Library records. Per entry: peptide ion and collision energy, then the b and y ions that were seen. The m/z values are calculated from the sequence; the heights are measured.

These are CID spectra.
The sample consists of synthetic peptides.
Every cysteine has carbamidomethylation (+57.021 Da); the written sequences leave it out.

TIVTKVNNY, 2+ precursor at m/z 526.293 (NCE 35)
- 182.081 = 2 (y1)
- 215.139 = 31 (b2)
- 296.124 = 2 (y2)
- 314.207 = 7 (b3)
- 319.169 = 1 (y5++)
- 369.693 = 1 (y6++)
- 410.167 = 3 (y3)
- 415.255 = 3 (b4)
- 419.227 = 8 (y7++)
- 435.756 = 3 (b8++)
- 475.769 = 1 (y8++)
- 509.235 = 7 (y4)
- 543.350 = 2 (b5)
- 637.330 = 5 (y5)
- 642.419 = 3 (b6)
- 738.378 = 23 (y6)
- 756.461 = 3 (b7)
- 837.446 = 100 (y7)
- 870.504 = 3 (b8)
- 950.531 = 1 (y8)

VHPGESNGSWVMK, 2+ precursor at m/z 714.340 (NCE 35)
- 237.135 = 23 (b2)
- 278.153 = 1 (y2)
- 304.145 = 1 (b6++)
- 334.187 = 1 (b3)
- 354.181 = 1 (y6++)
- 361.167 = 1 (b7++)
- 377.222 = 1 (y3)
- 391.209 = 1 (b4)
- 411.202 = 1 (y7++)
- 433.194 = 1 (b9++)
- 454.718 = 1 (y8++)
- 519.240 = 1 (y9++)
- 520.251 = 1 (b5)
- 526.233 = 1 (b10++)
- 547.750 = 1 (y10++)
- 563.301 = 1 (y4)
- 575.767 = 1 (b11++)
- 596.277 = 53 (y11++)
- 607.283 = 1 (b6)
- 641.288 = 1 (b12++)
- 650.333 = 1 (y5)
- 664.806 = 8 (y12++)
- 707.354 = 1 (y6)
- 721.326 = 1 (b7)
- 778.348 = 1 (b8)
- 821.397 = 1 (y7)
- 865.380 = 1 (b9)
- 908.429 = 4 (y8)
- 1037.472 = 1 (y9)
- 1051.459 = 1 (b10)
- 1094.494 = 3 (y10)
- 1150.528 = 3 (b11)
- 1191.546 = 100 (y11)
- 1281.568 = 2 (b12)
- 1328.605 = 1 (y12)

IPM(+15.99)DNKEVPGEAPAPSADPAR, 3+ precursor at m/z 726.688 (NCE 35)
- 211.144 = 4 (b2)
- 229.622 = 1 (y4++)
- 246.156 = 1 (y2)
- 265.140 = 1 (y5++)
- 308.656 = 1 (y6++)
- 343.209 = 26 (y3)
- 357.182 = 27 (y7++)
- 358.176 = 2 (b6++)
- 358.180 = 2 (b3)
- 392.701 = 2 (y8++)
- 422.697 = 1 (b7++)
- 441.227 = 32 (y9++)
- 458.236 = 5 (y4)
- 472.231 = 3 (b8++)
- 473.206 = 3 (b4)
- 476.746 = 6 (y10++)
- 520.758 = 4 (b9++)
- 529.273 = 7 (y5)
- 541.267 = 2 (y11++)
- 549.268 = 2 (b10++)
- 569.778 = 3 (y12++)
- 587.249 = 2 (b5)
- 613.790 = 16 (b11++)
- 616.305 = 8 (y6)
- 618.304 = 57 (y13++)
- 649.308 = 81 (b12++)
- 667.839 = 5 (y14++)
- 697.835 = 13 (b13++)
- 713.358 = 60 (y7)
- 715.344 = 11 (b6)
- 733.353 = 2 (b14++)
- 784.395 = 9 (y8)
- 796.407 = 7 (y16++)
- 825.396 = 2 (b16++)
- 844.387 = 4 (b7)
- 853.429 = 5 (y17++)
- 860.914 = 1 (b17++)
- 881.448 = 100 (y9)
- 910.942 = 8 (y18++)
- 918.428 = 34 (b18++)
- 943.455 = 35 (b8)
- 952.485 = 15 (y10)
- 984.460 = 42 (y19++)
- 1002.473 = 3 (b20++)
- 1032.986 = 2 (y20++)
- 1040.508 = 13 (b9)
- 1081.527 = 1 (y11)
- 1138.549 = 3 (y12)
- 1226.572 = 8 (b11)
- 1235.601 = 4 (y13)
- 1297.609 = 26 (b12)
- 1334.670 = 1 (y14)
- 1463.713 = 1 (y15)
- 1465.699 = 3 (b14)
- 1591.807 = 1 (y16)
- 1705.850 = 1 (y17)
- 1820.877 = 1 (y18)

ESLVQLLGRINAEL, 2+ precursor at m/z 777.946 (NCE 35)
- 261.145 = 4 (y2)
- 330.166 = 2 (b3)
- 332.182 = 6 (y3)
- 429.234 = 8 (b4)
- 443.261 = 1 (y8++)
- 446.225 = 11 (y4)
- 498.795 = 4 (b9++)
- 555.338 = 3 (b10++)
- 557.293 = 6 (b5)
- 559.309 = 14 (y5)
- 612.359 = 19 (b11++)
- 613.367 = 7 (y11++)
- 647.878 = 40 (b12++)
- 669.909 = 5 (y12++)
- 670.377 = 13 (b6)
- 712.399 = 100 (b13++)
- 715.410 = 13 (y6)
- 772.431 = 11 (y7)
- 783.461 = 6 (b7)
- 840.483 = 6 (b8)
- 885.515 = 19 (y8)
- 996.584 = 25 (b9)
- 998.599 = 17 (y9)
- 1109.668 = 49 (b10)
- 1126.658 = 13 (y10)
- 1223.711 = 24 (b11)
- 1225.726 = 4 (y11)
- 1294.748 = 20 (b12)
- 1338.810 = 2 (y12)
- 1423.790 = 1 (b13)
- 1425.842 = 1 (y13)

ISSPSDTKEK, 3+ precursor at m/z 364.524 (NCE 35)
- 147.113 = 19 (y1)
- 201.123 = 67 (b2)
- 253.153 = 9 (y4++)
- 276.155 = 23 (y2)
- 288.155 = 52 (b3)
- 310.666 = 12 (y5++)
- 354.182 = 34 (y6++)
- 385.208 = 14 (b4)
- 402.709 = 43 (y7++)
- 404.250 = 15 (y3)
- 408.709 = 27 (b8++)
- 446.225 = 39 (y8++)
- 472.240 = 82 (b5)
- 473.230 = 43 (b9++)
- 489.741 = 100 (y9++)
- 505.298 = 8 (y4)
- 587.267 = 5 (b6)
- 688.315 = 1 (b7)
- 707.357 = 1 (y6)
- 804.410 = 5 (y7)
- 816.410 = 2 (b8)